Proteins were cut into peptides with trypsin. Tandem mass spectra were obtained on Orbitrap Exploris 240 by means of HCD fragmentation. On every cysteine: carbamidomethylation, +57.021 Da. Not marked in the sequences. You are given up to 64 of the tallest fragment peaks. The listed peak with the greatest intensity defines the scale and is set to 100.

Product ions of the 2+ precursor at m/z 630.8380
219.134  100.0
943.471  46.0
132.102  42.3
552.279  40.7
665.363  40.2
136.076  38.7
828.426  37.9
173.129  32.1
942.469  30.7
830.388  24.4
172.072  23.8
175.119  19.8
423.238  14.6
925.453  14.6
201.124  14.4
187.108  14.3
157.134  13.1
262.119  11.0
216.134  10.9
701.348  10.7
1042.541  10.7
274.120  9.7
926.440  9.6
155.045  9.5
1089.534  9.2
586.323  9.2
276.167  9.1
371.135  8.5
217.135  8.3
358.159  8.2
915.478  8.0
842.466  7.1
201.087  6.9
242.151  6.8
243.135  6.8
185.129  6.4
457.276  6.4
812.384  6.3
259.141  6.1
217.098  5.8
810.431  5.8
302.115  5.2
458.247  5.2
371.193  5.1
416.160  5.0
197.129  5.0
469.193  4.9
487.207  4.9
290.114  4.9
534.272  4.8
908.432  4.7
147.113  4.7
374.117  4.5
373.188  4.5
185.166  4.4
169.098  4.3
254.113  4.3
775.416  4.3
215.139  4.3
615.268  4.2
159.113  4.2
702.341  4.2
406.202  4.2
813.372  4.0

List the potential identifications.
SKQLEDELVSL
Confidence: 99%
Lower-ranked matches: none

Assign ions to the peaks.
219.134 = y2, 943.471 = b8, 132.102 = y1, 830.388 = b7, 925.453 = b8-H2O, 201.124 = y2-H2O, 216.134 = b2, 701.348 = b6, 1042.541 = b9, 926.440 = b8-NH3, 586.323 = b5, 358.159 = int LED, 915.478 = a8, 457.276 = b4, 812.384 = b7-H2O, 371.193 = int QLE, 487.207 = int LEDE, 374.117 = int EDE

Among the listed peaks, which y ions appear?
y1 and y2.

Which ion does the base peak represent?
m/z 219.134 is due to y2, that is, the last 2 residues (SL), charge 1+.